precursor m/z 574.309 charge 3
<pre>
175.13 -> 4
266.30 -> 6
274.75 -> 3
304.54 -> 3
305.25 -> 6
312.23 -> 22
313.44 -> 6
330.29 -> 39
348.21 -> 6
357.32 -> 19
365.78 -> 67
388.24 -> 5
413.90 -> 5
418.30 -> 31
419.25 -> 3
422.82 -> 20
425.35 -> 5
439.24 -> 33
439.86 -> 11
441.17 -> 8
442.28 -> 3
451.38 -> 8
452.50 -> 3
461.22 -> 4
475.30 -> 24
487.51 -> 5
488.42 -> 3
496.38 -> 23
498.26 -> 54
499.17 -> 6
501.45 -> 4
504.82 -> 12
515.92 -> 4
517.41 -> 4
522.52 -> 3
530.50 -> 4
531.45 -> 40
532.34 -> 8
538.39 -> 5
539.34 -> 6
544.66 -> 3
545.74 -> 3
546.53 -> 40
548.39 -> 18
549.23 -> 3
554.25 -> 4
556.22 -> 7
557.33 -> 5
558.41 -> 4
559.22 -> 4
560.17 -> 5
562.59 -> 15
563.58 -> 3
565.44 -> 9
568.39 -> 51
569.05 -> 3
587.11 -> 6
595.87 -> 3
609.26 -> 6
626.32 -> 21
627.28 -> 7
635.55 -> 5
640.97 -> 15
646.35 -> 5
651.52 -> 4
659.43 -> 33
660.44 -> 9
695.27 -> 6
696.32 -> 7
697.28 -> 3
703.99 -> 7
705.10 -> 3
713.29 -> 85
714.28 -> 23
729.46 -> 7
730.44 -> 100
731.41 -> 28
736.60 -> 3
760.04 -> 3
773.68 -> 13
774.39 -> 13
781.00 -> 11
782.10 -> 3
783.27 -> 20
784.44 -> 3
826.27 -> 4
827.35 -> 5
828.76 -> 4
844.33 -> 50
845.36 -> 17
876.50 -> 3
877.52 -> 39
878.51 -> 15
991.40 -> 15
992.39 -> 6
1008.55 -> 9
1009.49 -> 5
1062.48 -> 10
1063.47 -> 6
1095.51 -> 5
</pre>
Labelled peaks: 175.13: y1 +R | 312.23: y2 +H | 441.17: y3 +E | 498.26: y4 +G | 626.32: y5 +Q | 713.29: y6 +S | 357.32: y6^2+ | 844.33: y7 +M | 422.82: y7^2+ | 991.40: y8 +F | 496.38: y8^2+ | 1062.48: y9 +A | 595.87: y10^2+ +Q | 418.30: b1 +(tmtpro)-I | 531.45: b2 +I | 659.43: b3 +Q | 330.29: b3^2+ | 730.44: b4 +A | 365.78: b4^2+ | 877.52: b5 +F | 439.24: b5^2+ | 1008.55: b6 +M | 504.82: b6^2+ | 548.39: b7^2+ +S | 640.97: b9^2+ +QG | 774.39: b11^2+ +EH | 609.26: y5-NH3 | 568.39: precursor-H2O^3+ | 419.25: b1 isotope | 442.28: y3 isotope | 499.17: y4 isotope | 532.34: b2 isotope | 627.28: y5 isotope | 660.44: b3 isotope | 714.28: y6 isotope | 731.41: b4 isotope | 845.36: y7 isotope | 878.51: b5 isotope | 992.39: y8 isotope | 1009.49: b6 isotope | 1063.47: y9 isotope
Interpretation: (tmtpro)-IIQAFMSQGEHR, 0.99
Formula: C69[13C]7H122N20[15N]2O21S; Calculated monoisotopic mass: 1719.9051 Da; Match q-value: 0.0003; Measured neutral mass: 1719.905 Da

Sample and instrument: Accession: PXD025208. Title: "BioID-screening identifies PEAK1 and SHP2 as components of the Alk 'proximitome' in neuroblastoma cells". This one is from Homo sapiens. The sample: strain: neuroblastoma cell line expressing inducible ALK-BirA*; material: cells; extract: streptavidin pull-down of biotinylated proteins. Protease: trypsin. Spectra from Orbitrap Fusion Lumos, fragmentation method CID. MS2 resolution: low (0.5 m/z tolerance).